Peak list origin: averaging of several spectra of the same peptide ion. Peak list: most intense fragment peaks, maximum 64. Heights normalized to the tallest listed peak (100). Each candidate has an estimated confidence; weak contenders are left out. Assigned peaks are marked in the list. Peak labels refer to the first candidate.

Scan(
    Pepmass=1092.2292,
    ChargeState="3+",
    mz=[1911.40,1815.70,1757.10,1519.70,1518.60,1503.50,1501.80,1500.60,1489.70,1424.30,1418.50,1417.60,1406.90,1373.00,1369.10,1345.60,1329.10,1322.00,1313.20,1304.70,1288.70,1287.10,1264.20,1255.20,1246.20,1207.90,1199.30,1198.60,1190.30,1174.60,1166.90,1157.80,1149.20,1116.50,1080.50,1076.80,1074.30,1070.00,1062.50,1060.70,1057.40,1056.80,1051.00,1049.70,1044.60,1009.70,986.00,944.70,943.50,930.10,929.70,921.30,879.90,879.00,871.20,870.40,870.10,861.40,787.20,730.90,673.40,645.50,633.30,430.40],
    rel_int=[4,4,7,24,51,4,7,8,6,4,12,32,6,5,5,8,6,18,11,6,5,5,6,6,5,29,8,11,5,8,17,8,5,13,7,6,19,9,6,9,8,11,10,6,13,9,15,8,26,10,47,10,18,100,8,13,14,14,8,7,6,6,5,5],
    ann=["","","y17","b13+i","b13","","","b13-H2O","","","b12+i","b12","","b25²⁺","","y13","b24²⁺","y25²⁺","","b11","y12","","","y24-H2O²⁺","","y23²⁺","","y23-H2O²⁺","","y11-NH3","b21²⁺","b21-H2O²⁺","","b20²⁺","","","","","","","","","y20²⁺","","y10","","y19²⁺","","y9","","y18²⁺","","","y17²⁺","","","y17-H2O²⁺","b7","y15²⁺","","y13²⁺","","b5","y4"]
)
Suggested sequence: YDQIIDINLSELTPSLNGPFTPDLSTPVSK
Confidence: 90%
PTMs: none | Monoisotopic mass: 3273.6657 Da | Intensity explained: 68% | Bond coverage: 14 of 29 | Taxon: Schizosaccharomyces pombe | Residues whose order the peaks leave open: Y1-I5, D6-I7, N8-S10, P14-S15, L16-N17, P19-F20, P22-L24, P27-K30

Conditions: Origin (species): Schizosaccharomyces pombe. Fragmentation was done with CID. Low-resolution MS/MS; allow 0.5 m/z on fragment masses.